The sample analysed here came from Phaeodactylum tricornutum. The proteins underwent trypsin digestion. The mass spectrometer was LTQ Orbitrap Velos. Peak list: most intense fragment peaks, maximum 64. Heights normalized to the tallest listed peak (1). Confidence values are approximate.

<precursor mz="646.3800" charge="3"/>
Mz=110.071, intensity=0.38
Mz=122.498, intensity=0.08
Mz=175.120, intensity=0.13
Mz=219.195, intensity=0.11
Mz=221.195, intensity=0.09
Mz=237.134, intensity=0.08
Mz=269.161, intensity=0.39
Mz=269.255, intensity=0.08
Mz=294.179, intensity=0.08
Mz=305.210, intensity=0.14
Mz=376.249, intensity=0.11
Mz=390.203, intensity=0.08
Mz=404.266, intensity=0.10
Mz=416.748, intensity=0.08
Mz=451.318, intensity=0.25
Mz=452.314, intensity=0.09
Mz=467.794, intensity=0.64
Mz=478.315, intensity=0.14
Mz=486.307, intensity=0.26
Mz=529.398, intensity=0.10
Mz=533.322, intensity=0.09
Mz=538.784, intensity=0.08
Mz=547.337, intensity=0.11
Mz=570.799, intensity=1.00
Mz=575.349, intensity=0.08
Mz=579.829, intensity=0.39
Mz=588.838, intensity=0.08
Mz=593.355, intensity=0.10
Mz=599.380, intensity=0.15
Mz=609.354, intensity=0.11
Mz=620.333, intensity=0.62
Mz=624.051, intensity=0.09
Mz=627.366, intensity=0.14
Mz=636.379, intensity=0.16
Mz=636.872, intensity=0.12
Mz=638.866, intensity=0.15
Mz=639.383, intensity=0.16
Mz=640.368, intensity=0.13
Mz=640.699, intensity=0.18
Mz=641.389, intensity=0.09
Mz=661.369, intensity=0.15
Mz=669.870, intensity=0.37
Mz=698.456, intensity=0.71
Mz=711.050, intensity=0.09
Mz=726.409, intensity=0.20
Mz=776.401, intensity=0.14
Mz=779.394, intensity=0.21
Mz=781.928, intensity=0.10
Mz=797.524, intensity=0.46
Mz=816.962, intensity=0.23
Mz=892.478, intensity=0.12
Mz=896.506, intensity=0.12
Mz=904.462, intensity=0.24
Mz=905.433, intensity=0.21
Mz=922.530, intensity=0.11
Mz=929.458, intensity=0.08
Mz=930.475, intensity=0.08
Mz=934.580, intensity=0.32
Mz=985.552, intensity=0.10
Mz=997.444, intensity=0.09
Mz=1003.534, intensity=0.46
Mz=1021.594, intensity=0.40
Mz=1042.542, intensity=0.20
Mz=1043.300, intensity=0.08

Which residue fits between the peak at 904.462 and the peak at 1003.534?
Gap of 99.072 observed, consistent with residue mass 99.068 for valine (V).

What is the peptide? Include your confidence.
[+304.2054]-AGLDDQVHVVIPTLR
Est. probability: 0.99

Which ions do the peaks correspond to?
110.071 is imm H; 175.120 is y1; 237.134 is int VH; 305.210 is tag ion; 376.249 is b1; 467.794 is y8++; 486.307 is y4; 570.799 is b8++; 599.380 is y5; 620.333 is b9++; 638.866 is y11++; 640.368 is parent-H2O+++; 640.699 is parent-NH3+++; 661.369 is b4; 669.870 is b10++; 698.456 is y6; 726.409 is b11++; 776.401 is b5; 797.524 is y7; 816.962 is b13-NH3++; 904.462 is b6; 934.580 is y8; 1003.534 is b7

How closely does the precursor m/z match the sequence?
By calculation the m/z is 646.3756, which means an error of +6.9 ppm.

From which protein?
ATPase F1/V1/A1 complex alpha/beta subunit nucleotide-binding domain-containing protein (PTTT1_LOCUS320, A0A8J9X0G6), residues 316 to 330.

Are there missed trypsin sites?
No.